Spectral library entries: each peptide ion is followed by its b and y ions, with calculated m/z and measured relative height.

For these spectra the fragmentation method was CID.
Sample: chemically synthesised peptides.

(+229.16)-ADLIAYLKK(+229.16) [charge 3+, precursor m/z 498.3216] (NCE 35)
252.689/15.0 = y2^2
309.231/16.0 = y3^2
376.276/100.0 = y1
390.763/29.0 = y4^2
416.234/13.0 = b2
426.281/13.0 = y5^2
482.823/4.0 = y6^2
504.371/61.0 = y2
529.318/20.0 = b3
539.365/19.0 = y7^2
596.879/1.0 = y8^2
617.455/33.0 = y3
642.402/27.0 = b4
713.440/76.0 = b5
780.518/10.0 = y4
851.555/4.0 = y5
876.503/38.0 = b6
989.587/17.0 = b7

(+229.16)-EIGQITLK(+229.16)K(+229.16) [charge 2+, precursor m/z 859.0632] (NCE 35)
359.213/32.0 = b1
376.276/26.0 = y1
472.297/29.0 = b2
474.336/8.0 = y4^2
529.318/17.0 = b3
530.878/7.0 = y5^2
594.908/3.0 = y6^2
623.418/17.0 = y7^2
657.377/62.0 = b4
671.429/38.0 = b8^2
679.960/100.0 = y8^2
733.534/39.0 = y2
770.461/42.0 = b5
846.618/22.0 = y3
871.509/15.0 = b6
947.665/69.0 = y4
984.593/20.0 = b7
1060.749/35.0 = y5
1188.808/10.0 = y6
1245.829/63.0 = y7
1341.851/35.0 = b8
1358.914/36.0 = y8

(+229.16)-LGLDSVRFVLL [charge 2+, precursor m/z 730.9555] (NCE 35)
245.186/7.0 = y2
343.254/17.0 = b1
344.254/4.0 = y3
400.276/9.0 = b2
417.266/2.0 = y7^2
485.798/21.0 = b7^2
513.360/10.0 = b3
531.321/2.0 = y9^2
559.832/16.0 = y10^2
608.866/63.0 = b9^2
628.387/99.0 = b4
647.424/6.0 = y5
665.408/100.0 = b10^2
715.419/9.0 = b5
746.492/7.0 = y6
814.487/11.0 = b6
833.524/97.0 = y7
948.551/9.0 = y8
970.588/2.0 = b7
1061.635/5.0 = y9
1118.657/56.0 = y10
1216.725/3.0 = b9

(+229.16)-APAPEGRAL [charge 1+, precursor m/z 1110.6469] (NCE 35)
359.240/1.0 = y3
398.260/22.0 = b2
416.262/68.0 = y4
469.297/53.0 = b3
545.304/2.0 = y5
566.350/20.0 = b4
642.357/29.0 = y6
695.393/70.0 = b5
713.394/5.0 = y7
752.414/13.0 = b6
810.447/83.0 = y8
908.515/100.0 = b7
979.552/41.0 = b8

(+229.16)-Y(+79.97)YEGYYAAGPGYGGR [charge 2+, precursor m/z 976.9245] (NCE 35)
289.162/4.0 = y3
452.225/10.0 = y4
473.200/32.0 = b1
484.733/2.0 = y10^2
509.247/6.0 = y5
606.299/55.0 = y6
636.263/21.0 = b2
663.321/97.0 = y7
734.358/73.0 = y8
740.828/2.0 = y14^2
765.306/73.0 = b3
805.395/69.0 = y9
822.327/25.0 = b4
968.458/50.0 = y10
985.391/38.0 = b5
1131.522/24.0 = y11
1148.454/70.0 = b6
1188.543/100.0 = y12
1219.491/87.0 = b7
1290.528/90.0 = b8
1317.586/24.0 = y13
1347.550/56.0 = b9
1444.602/3.0 = b10
1480.649/37.0 = y14
1501.624/7.0 = b11
1664.687/8.0 = b12
1721.709/4.0 = b13
1778.730/8.0 = b14